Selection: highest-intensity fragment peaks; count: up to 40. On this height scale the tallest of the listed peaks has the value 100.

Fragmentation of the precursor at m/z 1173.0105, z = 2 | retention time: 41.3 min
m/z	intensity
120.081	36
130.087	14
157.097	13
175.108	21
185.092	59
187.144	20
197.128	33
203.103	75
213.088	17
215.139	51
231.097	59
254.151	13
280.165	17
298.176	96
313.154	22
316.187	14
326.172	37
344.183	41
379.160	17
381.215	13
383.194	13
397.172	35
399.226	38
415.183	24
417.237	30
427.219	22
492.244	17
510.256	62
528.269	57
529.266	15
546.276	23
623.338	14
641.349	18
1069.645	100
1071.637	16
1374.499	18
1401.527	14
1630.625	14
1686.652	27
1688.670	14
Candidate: TTITELGGGGGGGGGGMRGDGDGDFF
Certainty: highly likely
Close rivals: none
PTMs: none
Formula: C96H145N29O38S
Mass error: +1.6 ppm
Peptide ends: one end was not made by the enzyme
Explained peaks: imm. F at 120.081 | a2 at 175.108 | b2-H2O at 185.092 | int. TI-CO at 187.144 | int. TI-H2O at 197.128 | b2 at 203.103 | int. TE-H2O at 213.088 | int. TI at 215.139 | int. TE at 231.097 | b3-H2O at 298.176 | y2 at 313.154 | b3 at 316.187 | int. ITE-H2O at 326.172 | int. ITE at 344.183 | b4-H2O at 399.226 | b4 at 417.237 | b5-H2O at 528.269 | b5 at 546.276 | b6-H2O at 641.349 | y20 at 1686.652

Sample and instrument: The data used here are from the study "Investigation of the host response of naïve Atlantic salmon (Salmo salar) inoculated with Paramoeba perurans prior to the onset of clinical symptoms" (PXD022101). The biological source of the sample is Salmo salar. Proteins were subjected to digestion with trypsin. Acquisition: HCD on Q Exactive.